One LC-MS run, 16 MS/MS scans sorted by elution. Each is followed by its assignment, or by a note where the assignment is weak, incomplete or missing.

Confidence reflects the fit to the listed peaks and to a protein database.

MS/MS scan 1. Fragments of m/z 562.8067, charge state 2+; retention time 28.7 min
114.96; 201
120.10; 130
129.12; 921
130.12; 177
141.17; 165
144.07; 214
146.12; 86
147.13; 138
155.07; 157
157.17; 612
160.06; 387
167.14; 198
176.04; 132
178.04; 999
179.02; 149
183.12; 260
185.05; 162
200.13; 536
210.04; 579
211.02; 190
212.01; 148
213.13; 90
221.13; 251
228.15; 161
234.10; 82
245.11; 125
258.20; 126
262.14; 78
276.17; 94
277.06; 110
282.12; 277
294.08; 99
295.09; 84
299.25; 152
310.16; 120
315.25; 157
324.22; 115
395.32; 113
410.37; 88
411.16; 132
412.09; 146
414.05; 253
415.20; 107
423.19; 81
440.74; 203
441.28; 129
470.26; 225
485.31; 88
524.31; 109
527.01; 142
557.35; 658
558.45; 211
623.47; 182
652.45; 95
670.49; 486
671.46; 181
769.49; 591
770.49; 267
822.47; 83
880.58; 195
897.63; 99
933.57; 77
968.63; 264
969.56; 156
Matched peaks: 147.13 -> y1 +K, 276.17 -> y2 +E, 470.26 -> y3 +H[Carbamidomethyl], 557.35 -> y4 +S, 670.49 -> y5 +I, 769.49 -> y6 +V, 897.63 -> y7 +Q, 968.63 -> y8 +A, 157.17 -> b2 +GV, 228.15 -> b3 +A, 258.20 -> y2-H2O, 652.45 -> y5-H2O, 129.12 -> a2, 200.13 -> a3, 558.45 -> y4 iso1, 671.46 -> y5 iso1, 770.49 -> y6 iso1, 969.56 -> y8 iso1
Sequences that fit: {"GVAQVISH[Carbamidomethyl]EK": "fair, 70%"}

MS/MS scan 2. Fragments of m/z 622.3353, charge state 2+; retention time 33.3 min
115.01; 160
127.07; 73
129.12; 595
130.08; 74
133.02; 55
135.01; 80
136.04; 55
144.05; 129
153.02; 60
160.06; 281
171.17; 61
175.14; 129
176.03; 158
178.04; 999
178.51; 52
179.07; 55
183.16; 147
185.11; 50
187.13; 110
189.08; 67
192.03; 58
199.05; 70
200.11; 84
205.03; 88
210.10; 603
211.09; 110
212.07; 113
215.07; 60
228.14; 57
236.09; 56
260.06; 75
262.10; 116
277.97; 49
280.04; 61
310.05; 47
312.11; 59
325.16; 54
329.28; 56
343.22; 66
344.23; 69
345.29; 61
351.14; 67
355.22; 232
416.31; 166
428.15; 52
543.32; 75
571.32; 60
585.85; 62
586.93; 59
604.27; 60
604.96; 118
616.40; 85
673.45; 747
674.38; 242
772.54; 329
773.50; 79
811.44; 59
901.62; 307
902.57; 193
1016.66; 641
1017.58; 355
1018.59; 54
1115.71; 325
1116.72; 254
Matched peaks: 175.14 -> y1 +R, 416.31 -> y4 +ALG, 616.40 -> y6 +AE, 673.45 -> y7 +G, 772.54 -> y8 +V, 901.62 -> y9 +E, 1016.66 -> y10 +D, 1115.71 -> y11 +V, 228.14 -> b2 +KV, 343.22 -> b3 +D, 571.32 -> b5 +EV, 210.10 -> b2-H2O, 325.16 -> b3-H2O, 811.44 -> b8-NH3, 200.11 -> a2, 543.32 -> a5, 674.38 -> y7 iso1, 773.50 -> y8 iso1, 902.57 -> y9 iso1, 1017.58 -> y10 iso1, 1116.72 -> y11 iso1
Sequences that fit: {"KVDEVGAEALGR": "firm, 99%"}
Modifications: none | Formula: C52H90N16O19 | Matched intensity: 49%

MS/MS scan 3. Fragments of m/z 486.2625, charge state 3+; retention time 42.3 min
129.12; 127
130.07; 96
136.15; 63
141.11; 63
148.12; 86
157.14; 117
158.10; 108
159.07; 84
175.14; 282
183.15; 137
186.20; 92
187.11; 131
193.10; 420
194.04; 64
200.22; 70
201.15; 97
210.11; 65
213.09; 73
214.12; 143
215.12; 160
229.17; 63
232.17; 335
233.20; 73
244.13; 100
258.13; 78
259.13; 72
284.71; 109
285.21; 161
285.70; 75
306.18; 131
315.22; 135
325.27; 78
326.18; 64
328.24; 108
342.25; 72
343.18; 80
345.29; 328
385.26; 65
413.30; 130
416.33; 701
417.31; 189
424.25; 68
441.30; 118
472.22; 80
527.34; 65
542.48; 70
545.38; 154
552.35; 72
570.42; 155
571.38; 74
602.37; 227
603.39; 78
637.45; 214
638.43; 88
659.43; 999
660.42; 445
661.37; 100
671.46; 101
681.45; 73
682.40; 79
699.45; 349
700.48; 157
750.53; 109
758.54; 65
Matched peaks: 175.14 -> y1 +R, 232.17 -> y2 +G, 345.29 -> y3 +L, 416.33 -> y4 +A, 545.38 -> y5 +E, 602.37 -> y6 +G, 659.43 -> y7 +G, 758.54 -> y8 +V, 342.25 -> b3 +KVN, 441.30 -> b4 +V, 570.42 -> b5 +E, 699.45 -> b6 +E, 157.14 -> y1-H2O, 328.24 -> y3-NH3, 527.34 -> y5-H2O, 325.27 -> b3-NH3, 552.35 -> b5-H2O, 681.45 -> b6-H2O, 682.40 -> b6-NH3, 200.22 -> a2, 413.30 -> a4, 671.46 -> a6, 417.31 -> y4 iso1, 571.38 -> b5 iso1, 603.39 -> y6 iso1, 660.42 -> y7 iso1, 700.48 -> b6 iso1
Sequences that fit: {"KVNVEEVGGEALGR": "firm, 99%"}
Modifications: none | Formula: C61H105N19O22 | Matched intensity: 59%

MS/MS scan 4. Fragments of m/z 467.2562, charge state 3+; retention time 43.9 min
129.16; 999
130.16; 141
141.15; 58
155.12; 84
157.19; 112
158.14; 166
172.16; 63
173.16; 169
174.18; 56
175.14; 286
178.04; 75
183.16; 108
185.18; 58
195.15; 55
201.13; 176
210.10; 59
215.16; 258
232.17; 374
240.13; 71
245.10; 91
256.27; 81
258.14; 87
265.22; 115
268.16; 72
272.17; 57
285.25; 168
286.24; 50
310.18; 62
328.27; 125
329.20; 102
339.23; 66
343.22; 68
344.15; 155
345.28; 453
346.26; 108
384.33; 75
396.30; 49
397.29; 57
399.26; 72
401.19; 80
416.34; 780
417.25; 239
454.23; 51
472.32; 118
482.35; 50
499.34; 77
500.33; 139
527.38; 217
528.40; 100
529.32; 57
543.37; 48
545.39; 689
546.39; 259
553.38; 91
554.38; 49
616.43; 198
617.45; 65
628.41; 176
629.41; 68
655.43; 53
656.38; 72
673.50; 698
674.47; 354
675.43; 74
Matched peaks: 175.14 -> y1 +R, 232.17 -> y2 +G, 345.28 -> y3 +L, 173.16 -> y3^2, 416.34 -> y4 +A, 545.39 -> y5 +E, 616.43 -> y6 +A, 673.50 -> y7 +G, 157.19 -> b1 +[Carbamidomethyl]-V, 285.25 -> b2 +K, 384.33 -> b3 +V, 499.34 -> b4 +D, 628.41 -> b5 +E, 158.14 -> y1-NH3, 215.16 -> y2-NH3, 527.38 -> y5-H2O, 655.43 -> y7-H2O, 482.35 -> b4-NH3, 129.16 -> a1, 328.27 -> y3-NH3 or y7-H2O^2, 417.25 -> y4 iso1, 546.39 -> y5 iso1, 617.45 -> y6 iso1, 629.41 -> b5 iso1, 674.47 -> y7 iso1
Sequences that fit: {"[Carbamidomethyl]-VKVDEVGAEALGR": "good, 85%"}
Modifications: carbamidomethylation on the N-terminus | Formula: C59H102N18O21 | Matched intensity: 69%

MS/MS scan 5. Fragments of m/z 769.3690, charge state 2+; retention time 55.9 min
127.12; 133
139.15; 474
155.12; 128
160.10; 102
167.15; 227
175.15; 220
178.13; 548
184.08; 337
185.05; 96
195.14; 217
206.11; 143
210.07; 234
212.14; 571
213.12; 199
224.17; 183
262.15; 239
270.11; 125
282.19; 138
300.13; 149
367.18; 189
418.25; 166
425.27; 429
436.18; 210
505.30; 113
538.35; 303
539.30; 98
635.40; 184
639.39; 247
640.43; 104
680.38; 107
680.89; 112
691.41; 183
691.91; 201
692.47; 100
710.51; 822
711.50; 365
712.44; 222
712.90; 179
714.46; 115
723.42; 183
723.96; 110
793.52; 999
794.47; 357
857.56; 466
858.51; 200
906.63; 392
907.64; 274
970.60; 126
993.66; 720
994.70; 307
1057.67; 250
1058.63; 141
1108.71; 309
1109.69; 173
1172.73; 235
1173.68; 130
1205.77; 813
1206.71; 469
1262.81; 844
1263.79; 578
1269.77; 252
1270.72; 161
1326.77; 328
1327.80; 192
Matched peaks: none
Sequences that fit: no confident match

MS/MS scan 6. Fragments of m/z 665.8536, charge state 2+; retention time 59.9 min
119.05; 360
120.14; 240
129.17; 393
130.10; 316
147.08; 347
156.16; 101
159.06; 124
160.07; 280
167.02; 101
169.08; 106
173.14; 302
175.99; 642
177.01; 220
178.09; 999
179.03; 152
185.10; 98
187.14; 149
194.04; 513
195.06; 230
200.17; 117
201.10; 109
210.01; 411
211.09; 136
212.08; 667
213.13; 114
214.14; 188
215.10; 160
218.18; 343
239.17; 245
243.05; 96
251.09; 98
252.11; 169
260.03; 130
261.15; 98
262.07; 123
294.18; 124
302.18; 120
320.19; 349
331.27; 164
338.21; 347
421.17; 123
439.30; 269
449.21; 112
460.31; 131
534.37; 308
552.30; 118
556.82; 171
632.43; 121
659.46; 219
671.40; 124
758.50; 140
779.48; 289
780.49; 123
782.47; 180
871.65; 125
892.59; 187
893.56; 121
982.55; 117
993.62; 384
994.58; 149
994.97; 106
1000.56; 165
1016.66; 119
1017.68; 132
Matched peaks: 147.08 -> y1 +K, 260.03 -> y2 +L, 871.65 -> y7, 218.18 -> b2 +C[Carbamidomethyl]G, 460.31 -> b4 +LE, 129.17 -> y1-H2O, 200.17 -> b2-H2O, 331.27 -> y3 or b3, 982.55 -> b8-H2O or y8-H2O, 1000.56 -> y8 or b8
Sequences that fit: {"C[Carbamidomethyl]GLEQILE[Carbamidomethyl]ALK": "speculative, 15%", "C[Carbamidomethyl]GLE[Carbamidomethyl]QILEALK": "speculative, 15%"}

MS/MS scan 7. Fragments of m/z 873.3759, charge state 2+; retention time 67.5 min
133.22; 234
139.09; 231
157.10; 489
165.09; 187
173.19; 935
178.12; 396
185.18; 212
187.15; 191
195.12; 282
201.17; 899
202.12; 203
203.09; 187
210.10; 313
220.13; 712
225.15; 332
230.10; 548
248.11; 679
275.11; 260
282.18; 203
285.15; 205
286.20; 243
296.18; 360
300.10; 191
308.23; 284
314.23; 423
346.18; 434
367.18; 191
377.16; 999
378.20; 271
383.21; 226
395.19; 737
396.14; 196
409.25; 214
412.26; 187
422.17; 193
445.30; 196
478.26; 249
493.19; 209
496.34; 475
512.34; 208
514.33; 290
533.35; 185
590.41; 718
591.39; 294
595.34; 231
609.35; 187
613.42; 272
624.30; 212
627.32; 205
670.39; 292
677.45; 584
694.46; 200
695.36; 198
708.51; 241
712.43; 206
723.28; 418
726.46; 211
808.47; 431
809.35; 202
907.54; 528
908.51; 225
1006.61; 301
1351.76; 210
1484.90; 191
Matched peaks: 590.41 -> y5, 677.45 -> y6 +S, 808.47 -> y7 +M, 907.54 -> y8 +V, 1006.61 -> y9 +V, 1351.76 -> y12 +C[Carbamidomethyl]NA, 248.11 -> b2 +C[Carbamidomethyl]S, 395.19 -> b3 +F, 726.46 -> b13^2, 445.30 -> y8-H2O^2, 230.10 -> b2-H2O, 377.16 -> b3-H2O, 723.28 -> b6-NH3, 133.22 -> a1, 220.13 -> a2, 367.18 -> a3, 712.43 -> a6, 378.20 -> b3-H2O iso1, 396.14 -> b3 iso1, 591.39 -> y5 iso1, 809.35 -> y7 iso1, 908.51 -> y8 iso1
Sequences that fit: {"C[Carbamidomethyl]SFC[Carbamidomethyl]NAVVMSHGTLY": "firm, 99%"}
Modifications: carbamidomethylation on C1 and carbamidomethylation on C4 | Formula: C74H112N20O23S3 | Matched intensity: 43%

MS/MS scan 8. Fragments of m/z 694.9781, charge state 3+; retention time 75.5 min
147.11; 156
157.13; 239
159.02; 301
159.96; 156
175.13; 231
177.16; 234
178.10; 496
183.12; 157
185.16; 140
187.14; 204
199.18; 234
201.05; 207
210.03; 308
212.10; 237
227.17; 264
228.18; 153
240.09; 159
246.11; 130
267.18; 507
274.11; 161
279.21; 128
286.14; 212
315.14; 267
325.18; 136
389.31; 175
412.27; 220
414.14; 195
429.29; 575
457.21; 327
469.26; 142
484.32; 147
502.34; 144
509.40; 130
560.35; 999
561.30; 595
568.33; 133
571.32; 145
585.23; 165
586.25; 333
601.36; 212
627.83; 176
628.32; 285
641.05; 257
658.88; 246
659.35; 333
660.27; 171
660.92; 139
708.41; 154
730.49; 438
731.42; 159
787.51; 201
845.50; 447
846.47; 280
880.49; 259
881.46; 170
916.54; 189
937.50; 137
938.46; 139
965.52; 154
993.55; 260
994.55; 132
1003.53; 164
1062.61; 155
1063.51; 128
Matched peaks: 147.11 -> y1 +K, 315.14 -> y3 +N[Ammonia-loss]A, 429.29 -> y4 +N, 560.35 -> y5 +M, 659.35 -> y6 +V, 730.49 -> y7 +A, 845.50 -> y8 +D, 916.54 -> y9 +A, 1003.53 -> y10 +S, 502.34 -> y10^2, 708.41 -> b5, 880.49 -> b7 +GD, 993.55 -> b8 +L, 412.27 -> y4-NH3, 267.18 -> a2, 965.52 -> a8, 660.27 -> y6 iso1, 731.42 -> y7 iso1, 846.47 -> y8 iso1, 881.46 -> b7 iso1, 994.55 -> b8 iso1
Sequences that fit: {"FFEHFGDLSSADAVMNN[Ammonia-loss]AK": "tentative, 50%", "FFEHFGDLSSADAVMN[Ammonia-loss]NAK": "speculative, 15%"}

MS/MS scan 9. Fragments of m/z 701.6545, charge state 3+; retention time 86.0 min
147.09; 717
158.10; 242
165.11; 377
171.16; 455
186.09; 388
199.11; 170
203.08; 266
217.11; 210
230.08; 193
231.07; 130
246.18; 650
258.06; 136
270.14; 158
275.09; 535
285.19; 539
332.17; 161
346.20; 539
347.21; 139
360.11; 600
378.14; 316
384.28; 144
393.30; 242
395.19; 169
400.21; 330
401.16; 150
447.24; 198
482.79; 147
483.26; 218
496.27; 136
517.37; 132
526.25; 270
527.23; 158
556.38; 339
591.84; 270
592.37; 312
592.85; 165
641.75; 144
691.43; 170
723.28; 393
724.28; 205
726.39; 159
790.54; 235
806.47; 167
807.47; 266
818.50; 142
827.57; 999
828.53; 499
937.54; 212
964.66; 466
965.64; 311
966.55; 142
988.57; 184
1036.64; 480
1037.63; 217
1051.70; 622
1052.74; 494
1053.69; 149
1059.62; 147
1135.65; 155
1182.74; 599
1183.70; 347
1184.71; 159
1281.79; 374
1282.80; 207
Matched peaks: 147.09 -> y1 +K, 246.18 -> y2 +V, 393.30 -> y3 +F, 556.38 -> y4 +Y, 827.57 -> y7 +GTL, 964.66 -> y8 +H, 482.79 -> y8^2, 1051.70 -> y9 +S, 526.25 -> y9^2, 1182.74 -> y10 +M, 591.84 -> y10^2, 395.19 -> y10^3, 1281.79 -> y11 +V, 641.75 -> y11^2, 726.39 -> y13^2 +AV, 378.14 -> b3 +C[Pyro-carbamidomethyl]SF, 723.28 -> b6 +C[Carbamidomethyl]NA, 203.08 -> a2, 724.28 -> b6 iso1, 828.53 -> y7 iso1, 965.64 -> y8 iso1, 1052.74 -> y9 iso1, 1183.70 -> y10 iso1, 1282.80 -> y11 iso1
Sequences that fit: {"C[Pyro-carbamidomethyl]SFC[Carbamidomethyl]NAVVMSHGTLYFVK": "fair, 75%"}

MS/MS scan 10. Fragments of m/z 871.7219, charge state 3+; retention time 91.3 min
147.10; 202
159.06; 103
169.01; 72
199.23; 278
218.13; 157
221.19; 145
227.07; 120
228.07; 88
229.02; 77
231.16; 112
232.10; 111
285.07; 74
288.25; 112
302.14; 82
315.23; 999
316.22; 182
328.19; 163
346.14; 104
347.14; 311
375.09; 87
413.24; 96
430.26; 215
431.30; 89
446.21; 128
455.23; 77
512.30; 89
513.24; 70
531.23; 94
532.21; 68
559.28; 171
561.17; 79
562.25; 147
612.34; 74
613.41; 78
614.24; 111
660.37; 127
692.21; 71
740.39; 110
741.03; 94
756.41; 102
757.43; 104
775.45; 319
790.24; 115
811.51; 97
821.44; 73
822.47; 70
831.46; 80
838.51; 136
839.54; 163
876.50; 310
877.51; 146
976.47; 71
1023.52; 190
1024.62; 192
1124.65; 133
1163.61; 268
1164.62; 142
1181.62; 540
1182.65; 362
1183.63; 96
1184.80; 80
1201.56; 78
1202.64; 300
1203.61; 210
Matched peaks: 147.10 -> y1 +K, 218.13 -> y2 +A, 315.23 -> y3 +P, 430.26 -> y4 +D, 559.28 -> y5 +E, 660.37 -> y6 +T, 775.45 -> y7 +D, 876.50 -> y8 +T, 1023.52 -> y9 +F, 512.30 -> y9^2, 1124.65 -> y10 +T, 1181.62 -> y11 +G, 227.07 -> b2 +LL, 757.43 -> b6, 1202.64 -> b10, 413.24 -> y4-NH3, 740.39 -> b6-NH3, 838.51 -> b7-H2O, 839.54 -> b7-NH3, 199.23 -> a2, 159.06 -> imm. W, 877.51 -> y8 iso1, 1182.65 -> y11 iso1, 1203.61 -> b10 iso1
Sequences that fit: {"LLNN[Deamidated]WDVC[Carbamidomethyl]ADMVGTFTDTEDPAK": "speculative, 25%", "LLN[Deamidated]NWDVC[Carbamidomethyl]ADMVGTFTDTEDPAK": "speculative, 25%", "LLNNWDVC[Carbamidomethyl]ADMVGTFTDTEDPAK picked at isotope +1": "speculative, 10%"}

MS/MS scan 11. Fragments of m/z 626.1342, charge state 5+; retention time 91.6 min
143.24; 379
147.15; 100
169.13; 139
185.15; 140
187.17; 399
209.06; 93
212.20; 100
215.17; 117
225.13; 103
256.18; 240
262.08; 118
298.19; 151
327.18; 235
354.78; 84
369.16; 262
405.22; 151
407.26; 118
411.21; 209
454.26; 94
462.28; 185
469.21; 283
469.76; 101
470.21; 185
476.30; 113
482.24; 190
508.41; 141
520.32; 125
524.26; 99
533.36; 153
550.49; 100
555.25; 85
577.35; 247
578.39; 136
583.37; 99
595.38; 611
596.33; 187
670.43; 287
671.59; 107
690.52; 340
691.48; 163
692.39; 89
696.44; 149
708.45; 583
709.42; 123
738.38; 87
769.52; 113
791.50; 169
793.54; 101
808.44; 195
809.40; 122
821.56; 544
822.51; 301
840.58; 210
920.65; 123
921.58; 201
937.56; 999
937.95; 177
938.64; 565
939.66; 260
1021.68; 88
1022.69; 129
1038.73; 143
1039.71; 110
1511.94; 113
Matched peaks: 147.15 -> y1 +K, 262.08 -> y2 +D, 462.28 -> y4 +SL, 533.36 -> y5 +A, 670.43 -> y6 +H, 769.52 -> y7 +V, 840.58 -> y8 +A, 937.56 -> y9 +P, 1038.73 -> y10 +T, 1511.94 -> y14, 508.41 -> b4, 595.38 -> b5 +S, 298.19 -> b5^2, 708.45 -> b6 +L, 354.78 -> b6^2, 821.56 -> b7 +L, 411.21 -> b7^2, 920.65 -> b8 +V, 1021.68 -> b9 +T, 808.44 -> b14^2, 577.35 -> b5-H2O, 690.52 -> b6-H2O, 143.24 -> a1, 256.18 -> a2, 793.54 -> a7, 596.33 -> b5 iso1, 671.59 -> y6 iso1, 691.48 -> b6-H2O iso1, 709.42 -> b6 iso1, 822.51 -> b7 iso1, 1039.71 -> y10 iso1
Sequences that fit: {"[Carbamidomethyl]-LLSHSLLVTLAC[Carbamidomethyl]HLPNDFTPAVHASLDK": "fair, 70%"}

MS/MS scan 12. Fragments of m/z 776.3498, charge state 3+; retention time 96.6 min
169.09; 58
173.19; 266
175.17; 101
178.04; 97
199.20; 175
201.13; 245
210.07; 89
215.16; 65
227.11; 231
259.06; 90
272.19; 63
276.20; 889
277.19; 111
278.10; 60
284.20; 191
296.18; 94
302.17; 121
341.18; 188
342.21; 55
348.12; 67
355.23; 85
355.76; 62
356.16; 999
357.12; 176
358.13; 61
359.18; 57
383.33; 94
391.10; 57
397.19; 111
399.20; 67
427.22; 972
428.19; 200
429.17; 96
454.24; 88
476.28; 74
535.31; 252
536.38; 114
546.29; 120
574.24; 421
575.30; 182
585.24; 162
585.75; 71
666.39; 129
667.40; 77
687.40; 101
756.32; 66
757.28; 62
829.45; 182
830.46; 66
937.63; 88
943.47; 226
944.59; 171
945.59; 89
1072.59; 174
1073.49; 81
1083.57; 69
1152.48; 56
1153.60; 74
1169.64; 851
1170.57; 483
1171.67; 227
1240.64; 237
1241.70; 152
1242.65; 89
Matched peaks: 175.17 -> y1 +R, 276.20 -> y2 +T, 535.31 -> y5 +GSD, 666.39 -> y6 +M, 829.45 -> y7 +Y, 943.47 -> y8 +N, 1072.59 -> y9 +E, 1169.64 -> y10 +P, 585.24 -> y10^2, 1240.64 -> y11 +A, 259.06 -> b2 +C[Pyro-carbamidomethyl]D, 356.16 -> b3 +P, 427.22 -> b4 +A, 574.24 -> b5 +F, 687.40 -> b6 +L, 1152.48 -> y10-NH3, 1083.57 -> y20-H2O^2, 756.32 -> b7-H2O, 399.20 -> a4, 546.29 -> a5, 357.12 -> b3 iso1, 428.19 -> b4 iso1, 536.38 -> y5 iso1, 575.30 -> b5 iso1, 830.46 -> y7 iso1, 944.59 -> y8 iso1, 1073.49 -> y9 iso1, 1170.57 -> y10 iso1, 1241.70 -> y11 iso1
Sequences that fit: {"C[Pyro-carbamidomethyl]DPAFLSITVAPENYMGSDTR": "fair, 70%"}

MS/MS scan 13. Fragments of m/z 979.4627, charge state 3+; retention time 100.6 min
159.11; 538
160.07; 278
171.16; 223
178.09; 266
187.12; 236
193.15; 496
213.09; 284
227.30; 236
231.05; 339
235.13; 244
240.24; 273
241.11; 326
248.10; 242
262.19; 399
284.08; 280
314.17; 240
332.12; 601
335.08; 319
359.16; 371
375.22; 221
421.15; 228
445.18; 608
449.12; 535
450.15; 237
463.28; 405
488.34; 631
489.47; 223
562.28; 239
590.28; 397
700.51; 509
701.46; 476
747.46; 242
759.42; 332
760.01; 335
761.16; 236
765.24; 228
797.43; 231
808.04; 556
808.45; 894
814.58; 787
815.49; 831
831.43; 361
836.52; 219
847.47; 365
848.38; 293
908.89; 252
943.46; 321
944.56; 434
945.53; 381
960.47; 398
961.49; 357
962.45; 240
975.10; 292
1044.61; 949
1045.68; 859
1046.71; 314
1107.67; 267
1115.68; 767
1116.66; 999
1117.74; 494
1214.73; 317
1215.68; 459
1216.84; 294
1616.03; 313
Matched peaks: 262.19 -> y2 +SR, 375.22 -> y3 +I, 488.34 -> y4 +L, 700.51 -> y6 +PD, 814.58 -> y7 +N, 943.46 -> y8 +E, 1044.61 -> y9 +T, 1115.68 -> y10 +A, 1214.73 -> y11 +V, 335.08 -> b2 +[Carbamidomethyl]-YN, 449.12 -> b3 +N, 1107.67 -> b8, 960.47 -> b7-H2O, 193.15 -> a1, 159.11 -> imm. W, 489.47 -> y4 iso1
Sequences that fit: {"[Carbamidomethyl]-YNNWETIEAWTEQVATENPDLISR": "fair, 70%"}

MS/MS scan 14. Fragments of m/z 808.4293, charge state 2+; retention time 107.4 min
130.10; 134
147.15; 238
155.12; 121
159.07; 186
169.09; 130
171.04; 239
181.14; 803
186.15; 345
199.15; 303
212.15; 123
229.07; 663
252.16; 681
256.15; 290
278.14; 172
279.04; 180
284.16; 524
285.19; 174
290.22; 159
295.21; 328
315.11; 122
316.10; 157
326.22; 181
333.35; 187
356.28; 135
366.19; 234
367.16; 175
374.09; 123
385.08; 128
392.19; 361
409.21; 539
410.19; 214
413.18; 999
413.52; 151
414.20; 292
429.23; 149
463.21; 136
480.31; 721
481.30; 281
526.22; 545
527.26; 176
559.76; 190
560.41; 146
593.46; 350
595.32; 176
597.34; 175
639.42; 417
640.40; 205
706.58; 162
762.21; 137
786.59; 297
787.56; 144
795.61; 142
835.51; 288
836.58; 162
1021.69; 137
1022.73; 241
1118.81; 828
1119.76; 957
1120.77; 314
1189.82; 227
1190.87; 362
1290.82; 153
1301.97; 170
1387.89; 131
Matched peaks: 147.15 -> y1 +K, 333.35 -> y3 +SV, 480.31 -> y4 +F, 593.46 -> y5 +I, 706.58 -> y6 +L, 835.51 -> y7 +E, 1021.69 -> y8 +W, 1118.81 -> y9 +P, 559.76 -> y9^2, 1189.82 -> y10 +A, 1290.82 -> y11 +T, 1387.89 -> y12 +P, 229.07 -> b2 +[Carbamyl]-AN, 326.22 -> b3 +P, 595.32 -> b6 +TAP, 130.10 -> y1-NH3, 463.21 -> y4-NH3, 212.15 -> b2-NH3, 409.21 -> b4-H2O, 159.07 -> imm. W, 836.58 -> y7 iso1
Sequences that fit: {"[Carbamyl]-ANPTAPWELIFSVK": "fair, 80%"}

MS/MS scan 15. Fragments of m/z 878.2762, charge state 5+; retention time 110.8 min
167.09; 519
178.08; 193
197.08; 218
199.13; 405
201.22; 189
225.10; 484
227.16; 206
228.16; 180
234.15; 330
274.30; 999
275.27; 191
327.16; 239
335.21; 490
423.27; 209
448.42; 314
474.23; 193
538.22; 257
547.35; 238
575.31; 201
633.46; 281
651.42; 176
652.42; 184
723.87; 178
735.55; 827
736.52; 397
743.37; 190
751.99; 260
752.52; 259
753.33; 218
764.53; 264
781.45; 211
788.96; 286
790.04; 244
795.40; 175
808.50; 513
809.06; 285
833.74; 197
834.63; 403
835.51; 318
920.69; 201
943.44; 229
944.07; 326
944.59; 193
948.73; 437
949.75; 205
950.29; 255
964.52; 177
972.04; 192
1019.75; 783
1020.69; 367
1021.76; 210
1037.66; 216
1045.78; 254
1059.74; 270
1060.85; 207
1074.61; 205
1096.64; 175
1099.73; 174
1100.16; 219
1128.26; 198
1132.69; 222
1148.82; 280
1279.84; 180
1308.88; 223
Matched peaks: 234.15 -> y2 +SK, 335.21 -> y3 +T, 448.42 -> y4 +L, 225.10 -> y4^2, 547.35 -> y5 +V, 274.30 -> y5^2, 735.55 -> y7 +ST, 834.63 -> y8 +V, 948.73 -> y9 +N, 1019.75 -> y10 +A, 1132.69 -> y11 +L, 1279.84 -> y12 +F, 1099.73 -> y21^2, 227.16 -> b2 +LL, 538.22 -> b5 +SHS, 651.42 -> b6 +L, 764.53 -> b7 +L, 964.52 -> b9 +VT, 1148.82 -> b11 +LA, 575.31 -> b11^2, 1308.88 -> b12 +C[Carbamidomethyl], 751.99 -> b13^2 +H[Carbamidomethyl], 808.50 -> b14^2 +L, 633.46 -> b6-H2O, 1059.74 -> b10-H2O, 199.13 -> a2, 736.52 -> y7 iso1, 949.75 -> y9 iso1, 1020.69 -> y10 iso1, 1060.85 -> b10-H2O iso1
Sequences that fit: {"LLSHSLLVTLAC[Carbamidomethyl]H[Carbamidomethyl]LPNDFTPAVHASLDKFLANVSTVLTSK": "fair, 65%", "LLSHSLLVTLAC[Carbamidomethyl]HLPNDFTPAVH[Carbamidomethyl]ASLDKFLANVSTVLTSK": "speculative, 5%"}

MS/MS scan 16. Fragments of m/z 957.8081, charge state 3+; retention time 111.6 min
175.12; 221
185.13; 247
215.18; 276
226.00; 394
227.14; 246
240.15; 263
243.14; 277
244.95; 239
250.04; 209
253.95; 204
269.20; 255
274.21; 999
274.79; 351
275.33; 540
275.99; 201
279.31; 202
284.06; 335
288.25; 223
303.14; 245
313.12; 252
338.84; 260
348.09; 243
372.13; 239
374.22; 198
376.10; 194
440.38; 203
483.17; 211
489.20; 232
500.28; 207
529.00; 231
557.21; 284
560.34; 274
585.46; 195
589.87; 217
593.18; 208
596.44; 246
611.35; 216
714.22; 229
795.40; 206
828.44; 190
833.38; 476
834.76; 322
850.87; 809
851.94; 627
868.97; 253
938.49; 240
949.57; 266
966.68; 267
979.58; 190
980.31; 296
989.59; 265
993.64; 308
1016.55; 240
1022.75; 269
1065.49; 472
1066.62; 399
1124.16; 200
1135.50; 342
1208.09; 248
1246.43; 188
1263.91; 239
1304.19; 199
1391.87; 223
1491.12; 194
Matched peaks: 303.14 -> y3 +GAR, 374.22 -> y4 +A, 489.20 -> y5 +D, 560.34 -> y6 +A, 833.38 -> y8 +C[Carbamidomethyl]L, 993.64 -> y9 +C[Carbamidomethyl], 1135.50 -> y11 +AA, 1391.87 -> y13 +QQ, 795.40 -> y15^2 +VV, 868.97 -> b17^2, 175.12 -> y1 or b2
Sequences that fit: {"SSPQELGASLAQLVVQQAAC[Carbamidomethyl]C[Carbamidomethyl]LADAGAR": "firm, 99%"}
Modifications: carbamidomethylation on C20 and carbamidomethylation on C21 | Formula: C118H199N37O42S2 | Matched intensity: 16%

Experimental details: Digested with trypsin. Precursors were fragmented using HCD. Low-resolution MS/MS; allow 0.5 m/z on fragment masses.